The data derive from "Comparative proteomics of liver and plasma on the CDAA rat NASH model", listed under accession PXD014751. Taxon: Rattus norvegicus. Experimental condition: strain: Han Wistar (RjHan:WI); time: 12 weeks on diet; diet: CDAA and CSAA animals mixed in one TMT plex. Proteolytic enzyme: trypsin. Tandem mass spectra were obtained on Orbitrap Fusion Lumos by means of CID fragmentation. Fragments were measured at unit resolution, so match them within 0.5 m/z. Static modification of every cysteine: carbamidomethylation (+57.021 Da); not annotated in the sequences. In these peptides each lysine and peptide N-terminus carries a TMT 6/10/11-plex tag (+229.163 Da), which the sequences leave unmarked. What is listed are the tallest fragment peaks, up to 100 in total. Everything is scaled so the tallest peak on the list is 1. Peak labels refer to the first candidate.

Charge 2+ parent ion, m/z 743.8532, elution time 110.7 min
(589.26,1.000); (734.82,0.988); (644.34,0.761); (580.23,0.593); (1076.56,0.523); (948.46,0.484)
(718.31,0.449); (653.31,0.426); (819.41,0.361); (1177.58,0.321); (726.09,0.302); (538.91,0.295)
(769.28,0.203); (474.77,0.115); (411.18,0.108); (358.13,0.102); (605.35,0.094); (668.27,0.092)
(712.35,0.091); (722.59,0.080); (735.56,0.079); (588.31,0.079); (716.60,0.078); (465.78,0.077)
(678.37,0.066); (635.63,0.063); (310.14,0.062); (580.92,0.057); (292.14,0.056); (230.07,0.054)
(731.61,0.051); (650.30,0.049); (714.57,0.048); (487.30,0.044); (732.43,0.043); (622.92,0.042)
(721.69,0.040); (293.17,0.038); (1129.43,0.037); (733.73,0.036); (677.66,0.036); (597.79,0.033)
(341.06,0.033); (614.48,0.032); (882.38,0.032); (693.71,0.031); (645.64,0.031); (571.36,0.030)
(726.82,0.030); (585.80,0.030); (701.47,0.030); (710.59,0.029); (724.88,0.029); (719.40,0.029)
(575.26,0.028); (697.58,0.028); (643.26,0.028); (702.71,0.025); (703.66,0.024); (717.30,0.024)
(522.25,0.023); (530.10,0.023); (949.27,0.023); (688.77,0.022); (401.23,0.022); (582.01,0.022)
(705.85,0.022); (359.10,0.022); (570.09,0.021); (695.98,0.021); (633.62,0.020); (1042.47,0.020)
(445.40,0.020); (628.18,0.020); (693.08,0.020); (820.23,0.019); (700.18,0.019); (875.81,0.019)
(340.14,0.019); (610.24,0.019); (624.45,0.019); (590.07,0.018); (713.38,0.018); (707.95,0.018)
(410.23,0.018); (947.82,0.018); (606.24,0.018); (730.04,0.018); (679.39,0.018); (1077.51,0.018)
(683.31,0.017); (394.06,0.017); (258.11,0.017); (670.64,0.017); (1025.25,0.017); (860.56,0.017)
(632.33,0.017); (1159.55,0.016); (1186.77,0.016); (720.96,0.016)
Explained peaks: {"734.82": "p-H2O++", "1076.56": "b7", "948.46": "b6", "718.31": "b4", "819.41": "b5", "1177.58": "b8", "769.28": "y6", "411.18": "y3", "358.13": "b1", "605.35": "b3", "668.27": "y5", "588.31": "b3-NH3", "310.14": "y2", "292.14": "y2-H2O", "650.30": "y5-H2O", "1129.43": "y9", "882.38": "y7", "701.47": "b4-NH3", "719.40": "b4 iso1", "522.25": "y4-NH3", "949.27": "b6 iso1", "359.10": "b1 iso1", "1042.47": "y8", "820.23": "b5 iso1", "606.24": "b3 iso1", "1077.51": "b7 iso1"}
Assignment: QSCITEQTQY
Match confidence: 99%
Mods: only the fixed ones; Monoisotopic mass: 1485.6972 Da; Precursor error: -3.6 ppm; Share of listed intensity explained: 43%; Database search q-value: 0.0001; From protein: Voltage-dependent calcium channel subunit alpha-2/delta-1 (Cacna2d1, P54290); Taxon: Rattus norvegicus; Measured neutral mass: 1485.692 Da; Termini: one end was not made by the enzyme; Stretches of unproven order: Q9-Y10